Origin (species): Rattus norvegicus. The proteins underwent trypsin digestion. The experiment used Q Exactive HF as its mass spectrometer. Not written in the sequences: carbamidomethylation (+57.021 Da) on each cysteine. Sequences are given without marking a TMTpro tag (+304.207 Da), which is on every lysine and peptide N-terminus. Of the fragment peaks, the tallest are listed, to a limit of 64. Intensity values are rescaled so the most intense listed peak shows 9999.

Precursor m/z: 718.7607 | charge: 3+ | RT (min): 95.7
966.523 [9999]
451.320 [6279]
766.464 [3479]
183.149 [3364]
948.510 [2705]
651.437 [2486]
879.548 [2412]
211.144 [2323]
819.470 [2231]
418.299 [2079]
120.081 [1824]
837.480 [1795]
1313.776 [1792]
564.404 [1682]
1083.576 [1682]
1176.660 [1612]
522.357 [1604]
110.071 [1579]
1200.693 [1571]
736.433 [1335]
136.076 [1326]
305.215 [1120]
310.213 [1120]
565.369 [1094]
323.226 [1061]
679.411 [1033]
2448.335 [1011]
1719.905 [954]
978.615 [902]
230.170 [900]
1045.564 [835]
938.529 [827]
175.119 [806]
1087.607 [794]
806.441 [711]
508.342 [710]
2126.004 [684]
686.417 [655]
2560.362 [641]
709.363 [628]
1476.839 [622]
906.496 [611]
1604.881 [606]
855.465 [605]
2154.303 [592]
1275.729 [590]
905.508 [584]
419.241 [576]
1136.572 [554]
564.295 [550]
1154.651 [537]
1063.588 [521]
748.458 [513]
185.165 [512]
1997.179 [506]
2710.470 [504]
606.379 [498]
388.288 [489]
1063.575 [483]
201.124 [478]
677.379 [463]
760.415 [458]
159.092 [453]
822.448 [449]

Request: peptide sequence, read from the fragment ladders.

Since the precursor at m/z 718.7607 has charge 3+, its neutral mass is 2153.260 Da.

y ions, from the C-terminus, starting at water plus a proton (19.018):
y1 451.320: +432.302 = K(+304.21)
y2 564.404: +113.084 = L/I
y3 651.437: +87.033 = S
y4 766.464: +115.027 = D
y5 879.548: +113.084 = L/I
y6 978.615: +99.067 = V
How far from the last y ion to MH+? 1175.65 = a stretch that the mass alone does not identify

Start at 1.007 (a proton) and follow the b series from the N-terminus:
b1 418.299: +417.292 = L/I with the terminal +304.21
b2 565.369: +147.070 = F
b3 679.411: +114.042 = N
b4 736.433: +57.022 = G
b5 837.480: +101.047 = T
b6 966.523: +129.043 = E
b7 1063.575: +97.052 = P
b8 1176.660: +113.085 = L/I
b9 1275.729: +99.069 = V

The matching peptide is LFNGTEPIVLDSLK; 2153.259 Da is its calculated mass. These steps cannot tell L from I.

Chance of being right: 99%
Matched peaks: 120.081: F immonium | 183.149: internal PI-CO | 201.124: internal SL | 211.144: internal PI | 305.215: cleaved tag | 310.213: internal PIV | 418.299: b1 | 451.320: y1 | 564.404: y2 | 565.369: b2 | 651.437: y3 | 679.411: b3 | 736.433: b4 | 748.458: y4-H2O | 766.464: y4 | 819.470: b5-H2O | 837.480: b5 | 879.548: y5 | 938.529: a6 | 948.510: b6-H2O | 966.523: b6 | 978.615: y6 | 1045.564: b7-H2O | 1063.575: b7 | 1176.660: b8 | 1275.729: b9